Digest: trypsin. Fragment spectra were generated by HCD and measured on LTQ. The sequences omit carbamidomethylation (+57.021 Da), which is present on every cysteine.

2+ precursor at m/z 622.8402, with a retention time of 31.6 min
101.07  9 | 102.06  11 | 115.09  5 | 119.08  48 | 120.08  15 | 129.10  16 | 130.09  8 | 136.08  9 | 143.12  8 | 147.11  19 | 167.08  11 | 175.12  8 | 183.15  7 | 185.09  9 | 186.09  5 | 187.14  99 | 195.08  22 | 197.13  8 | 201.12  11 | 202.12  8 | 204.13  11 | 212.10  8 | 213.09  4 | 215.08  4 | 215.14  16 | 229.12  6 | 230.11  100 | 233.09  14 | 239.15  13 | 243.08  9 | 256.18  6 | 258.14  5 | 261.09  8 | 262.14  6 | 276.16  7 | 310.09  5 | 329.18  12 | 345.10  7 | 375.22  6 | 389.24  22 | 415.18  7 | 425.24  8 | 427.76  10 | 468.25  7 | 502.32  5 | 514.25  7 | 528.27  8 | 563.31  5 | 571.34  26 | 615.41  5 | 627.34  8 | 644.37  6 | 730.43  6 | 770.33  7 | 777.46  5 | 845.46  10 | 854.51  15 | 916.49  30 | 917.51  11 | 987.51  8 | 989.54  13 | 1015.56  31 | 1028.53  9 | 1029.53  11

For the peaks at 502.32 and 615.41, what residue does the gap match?
The gap is 113.09, which matches leucine or isoleucine (L/I), residue mass 113.08.

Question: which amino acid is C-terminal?
Lysine [K].

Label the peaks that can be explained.
101.07: immonium Q
102.06: immonium E
129.10: y1-H2O
130.09: y1-NH3
147.11: y1
202.12: a2
212.10: b2-H2O
213.09: b2-NH3
230.11: b2
258.14: y2-H2O
276.16: y2
329.18: b3
389.24: y3
415.18: internal ADDL
502.32: y4
563.31: y10-H2O^2
615.41: y5
730.43: y6
845.46: y7
916.49: y8
1015.56: y9

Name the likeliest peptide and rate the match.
{"TQVADDLILEK": 0.99}

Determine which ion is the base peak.
The peak at m/z 230.11 is assigned to b2, which represents the first 2 residues (TQ), charge 1+.

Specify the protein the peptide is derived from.
Delta-1-pyrroline-5-carboxylate synthase B (P5CSB, P54888), residues 390 to 400; it is shared, with other genes numbering 2.